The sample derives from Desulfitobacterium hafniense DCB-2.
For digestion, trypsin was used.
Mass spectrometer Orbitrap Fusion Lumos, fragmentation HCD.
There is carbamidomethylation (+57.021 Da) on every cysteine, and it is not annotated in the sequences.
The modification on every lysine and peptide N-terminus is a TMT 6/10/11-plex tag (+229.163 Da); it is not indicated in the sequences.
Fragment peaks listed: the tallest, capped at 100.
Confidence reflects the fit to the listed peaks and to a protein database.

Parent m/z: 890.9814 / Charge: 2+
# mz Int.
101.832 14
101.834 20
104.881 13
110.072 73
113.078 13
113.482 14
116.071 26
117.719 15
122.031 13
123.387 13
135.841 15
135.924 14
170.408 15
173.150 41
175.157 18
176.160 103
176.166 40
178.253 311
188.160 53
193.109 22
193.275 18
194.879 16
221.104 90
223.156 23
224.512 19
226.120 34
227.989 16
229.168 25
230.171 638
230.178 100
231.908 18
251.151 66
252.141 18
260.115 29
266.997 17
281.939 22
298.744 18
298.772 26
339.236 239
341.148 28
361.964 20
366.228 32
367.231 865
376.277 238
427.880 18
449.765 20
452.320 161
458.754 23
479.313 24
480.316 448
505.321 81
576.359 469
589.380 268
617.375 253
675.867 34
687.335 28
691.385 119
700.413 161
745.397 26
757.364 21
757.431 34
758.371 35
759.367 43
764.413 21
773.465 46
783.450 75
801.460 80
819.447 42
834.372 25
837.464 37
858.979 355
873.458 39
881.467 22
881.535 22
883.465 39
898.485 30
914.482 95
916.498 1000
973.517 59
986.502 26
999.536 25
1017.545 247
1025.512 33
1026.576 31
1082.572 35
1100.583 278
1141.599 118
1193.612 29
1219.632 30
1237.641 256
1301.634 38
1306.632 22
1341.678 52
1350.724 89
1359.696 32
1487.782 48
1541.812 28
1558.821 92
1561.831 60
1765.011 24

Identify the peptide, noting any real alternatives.
HIHM[Oxidation]TPQDAEK, 99%

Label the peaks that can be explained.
{"H immonium": 110.072, "IH-28 internal": 223.156, "PQ internal": 226.120, "tag ion": 230.171, "IH internal": 251.151, "a1": 339.236, "PQD internal": 341.148, "b1": 367.231, "y1": 376.277, "a2": 452.320, "y6(2+)": 458.754, "b2": 480.316, "y2": 505.321, "y3": 576.359, "a3": 589.380, "b3": 617.375, "y4": 691.385, "b4-64": 700.413, "b4": 764.413, "b5-64": 801.460, "y5": 819.447, "p-64(2+)": 858.979, "y6-18": 898.485, "y6": 916.498, "y7-18": 999.536, "y7": 1017.545, "b7-64": 1026.576, "y8-64": 1100.583, "b8-64": 1141.599, "y9-64": 1237.641, "y9": 1301.634, "b10-64": 1341.678, "y10-64": 1350.724}